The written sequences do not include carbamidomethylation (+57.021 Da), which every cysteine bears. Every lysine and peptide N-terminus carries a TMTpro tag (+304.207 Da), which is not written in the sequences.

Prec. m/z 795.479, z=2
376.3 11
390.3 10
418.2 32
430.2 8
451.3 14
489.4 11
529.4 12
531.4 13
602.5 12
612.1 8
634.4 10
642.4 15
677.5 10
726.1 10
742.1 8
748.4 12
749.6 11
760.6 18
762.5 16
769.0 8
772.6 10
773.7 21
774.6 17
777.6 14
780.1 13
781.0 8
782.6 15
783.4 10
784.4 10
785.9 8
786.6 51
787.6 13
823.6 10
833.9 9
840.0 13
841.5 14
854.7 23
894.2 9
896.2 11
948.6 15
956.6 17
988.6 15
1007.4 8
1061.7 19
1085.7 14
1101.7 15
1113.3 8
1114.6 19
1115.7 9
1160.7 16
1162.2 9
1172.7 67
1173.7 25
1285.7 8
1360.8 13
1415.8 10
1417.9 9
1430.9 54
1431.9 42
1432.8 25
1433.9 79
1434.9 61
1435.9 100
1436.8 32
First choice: LSENTVIVGVVR
Estimated probability: 99%
Runners-up: -
Molecular formula: C64[13C]7H125N17[15N]2O21 | Calculated monoisotopic mass: 1588.9473 Da | Protein: High affinity cAMP-specific and IBMX-insensitive 3',5'-cyclic phosphodiesterase 8A (PDE8A, O60658) | Residues: 152-163 | Precursor neutral mass: 1588.943 Da | Residues the ladder does not order: T5-V6, G9-V11
Marked peaks: {"a1": 390.3, "b1": 418.2, "y4": 430.2, "y5": 529.4, "b3": 634.4, "y6": 642.4, "b4": 748.4, "precursor-H2O++": 786.6, "b6": 948.6, "y9": 956.6, "b7": 1061.7, "y10": 1085.7, "b8": 1160.7, "y11": 1172.7, "y11 iso1": 1173.7, "b11": 1415.8}

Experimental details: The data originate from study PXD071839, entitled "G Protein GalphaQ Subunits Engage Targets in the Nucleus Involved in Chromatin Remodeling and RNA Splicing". The sample under study is from Homo sapiens. Biotin labeling (500 µM, 1 h), streptavidin pulldown, on-bead trypsin digestion, TMT10plex labeling, high-pH reversed-phase fractionation into 8 fractions; nano-LC C18 on Orbitrap Fusion with multinotch SPS-MS3; Proteome Discoverer 2.4. Experimental condition: strain: HEK293A; material: cells; extract: streptavidin pulldown of biotinylated proteins; multiplexed conditions: Galphaq(Q209L)-TurboID, Galphaq(wild type)-TurboID, TurboID-CaaX control. The peptides result from digestion with trypsin. Mass spectrometer Orbitrap Fusion, fragmentation CID. Expect fragment mass errors of up to 0.5 m/z.